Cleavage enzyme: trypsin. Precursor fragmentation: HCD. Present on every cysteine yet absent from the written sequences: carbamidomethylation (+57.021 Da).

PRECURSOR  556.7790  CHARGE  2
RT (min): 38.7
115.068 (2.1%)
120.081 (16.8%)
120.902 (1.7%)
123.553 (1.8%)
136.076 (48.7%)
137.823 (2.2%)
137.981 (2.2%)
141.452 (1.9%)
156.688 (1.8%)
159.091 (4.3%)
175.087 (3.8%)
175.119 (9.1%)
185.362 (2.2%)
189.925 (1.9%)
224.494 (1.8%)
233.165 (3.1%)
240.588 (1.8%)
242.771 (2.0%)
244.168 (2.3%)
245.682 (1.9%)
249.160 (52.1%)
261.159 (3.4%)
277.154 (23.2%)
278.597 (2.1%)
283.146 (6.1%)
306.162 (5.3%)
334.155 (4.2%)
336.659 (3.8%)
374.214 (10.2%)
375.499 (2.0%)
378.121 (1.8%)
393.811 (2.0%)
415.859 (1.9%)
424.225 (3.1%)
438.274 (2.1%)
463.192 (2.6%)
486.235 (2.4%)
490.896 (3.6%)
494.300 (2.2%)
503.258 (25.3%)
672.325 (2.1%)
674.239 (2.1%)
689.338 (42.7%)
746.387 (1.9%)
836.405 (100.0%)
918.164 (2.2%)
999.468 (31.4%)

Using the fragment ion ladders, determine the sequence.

Neutral precursor mass: 1111.543 Da, from m/z 556.7790 at charge 2+.

y ladder, read from the C-terminal end, beginning with water plus a proton (19.018):
y1 175.119: +156.101 = R
y3 374.214: +199.095 = a gap, perhaps A + Q
y4 503.258: +129.044 = E
y5 689.338: +186.080 = W
y6 836.405: +147.067 = F
y7 999.468: +163.063 = Y
Delta mass, final y ion to intact peptide (MH+): 113.08 = L/I

From a start of one proton (1.007), the b ions read from the N-terminal end:
b2 277.154: +276.147 = a gap, perhaps L/I + Y
b3 424.225: +147.071 = F

From these steps alone: LYFWE(199.095 Da)R. Each L may be isoleucine.

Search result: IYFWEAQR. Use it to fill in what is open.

The gap of 199.095 is AQ, calculated 199.096.
Total: 1111.545 Da calculated, 1111.543 Da from the precursor.

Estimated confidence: 99%
Assignments: y1 175.12, y3 374.21, y4 503.26, y5 689.34, y6 836.41, y7 999.47, b2 277.15, b3 424.23, y4-NH3 486.24, y5-NH3 2+ 336.66, a2 249.16, internal FW-CO 306.16, internal FW 334.16, imm. F 120.08, imm. Y 136.08, imm. W 159.09